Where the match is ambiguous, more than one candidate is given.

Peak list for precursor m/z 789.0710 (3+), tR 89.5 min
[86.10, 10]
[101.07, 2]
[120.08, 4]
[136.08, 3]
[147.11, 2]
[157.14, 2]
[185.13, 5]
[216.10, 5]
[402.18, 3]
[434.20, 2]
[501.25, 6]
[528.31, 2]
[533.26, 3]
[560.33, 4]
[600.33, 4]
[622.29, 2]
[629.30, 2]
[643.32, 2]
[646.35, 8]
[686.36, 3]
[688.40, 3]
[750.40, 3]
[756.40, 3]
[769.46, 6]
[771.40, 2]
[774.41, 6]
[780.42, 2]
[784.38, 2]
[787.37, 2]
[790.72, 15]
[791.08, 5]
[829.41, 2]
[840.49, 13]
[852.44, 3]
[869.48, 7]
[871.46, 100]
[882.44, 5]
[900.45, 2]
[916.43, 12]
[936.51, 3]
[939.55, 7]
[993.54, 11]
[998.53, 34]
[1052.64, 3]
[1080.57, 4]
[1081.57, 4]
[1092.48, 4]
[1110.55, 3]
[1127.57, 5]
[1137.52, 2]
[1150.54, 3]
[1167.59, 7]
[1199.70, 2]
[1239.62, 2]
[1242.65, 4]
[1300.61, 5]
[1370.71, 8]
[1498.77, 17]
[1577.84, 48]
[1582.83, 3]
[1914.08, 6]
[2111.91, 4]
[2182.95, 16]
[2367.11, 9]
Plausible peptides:
#1 TNWVQGTILNASSGFTQGTVGVK | tentative, 50%
#2 TNWVQGTIINASSGFTQGTVGVK | tentative, 50%
Neutral mass: 2364.191 Da
Marked peaks (best match): 147.11 [y1], 560.33 [y6], 688.40 [y7], 936.51 [y9], 993.54 [y10], 1080.57 [y11], 1167.59 [y12], 216.10 [b2], 402.18 [b3], 501.25 [b4], 629.30 [b5], 787.37 [b7], 900.45 [b8], 1127.57 [b10], 882.44 [b8-H2O], 1110.55 [b10-NH3], 86.10 [Imm-L/I], 101.07 [Imm-Q], 120.08 [Imm-F], 1081.57 [y11 isotope]
Likely co-fragmented peptide: LAAGTDYAFFC[Carbamidomethyl]SFPGHISM[Oxidation]MK [z=3] - 185.13 [b2], 916.43 [y8], 1150.54 [y10], 2111.91 [y18], 2182.95 [y19]

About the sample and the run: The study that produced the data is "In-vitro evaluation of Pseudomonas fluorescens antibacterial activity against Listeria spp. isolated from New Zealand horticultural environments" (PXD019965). The sample analysed here came from Pseudomonas fluorescens. Sample conditions: material: cells; medium: BHI broth; time: 24 h growth; extract: whole-cell lysate, tryptic digest. Protease used: trypsin. Which instrument? TripleTOF 6600.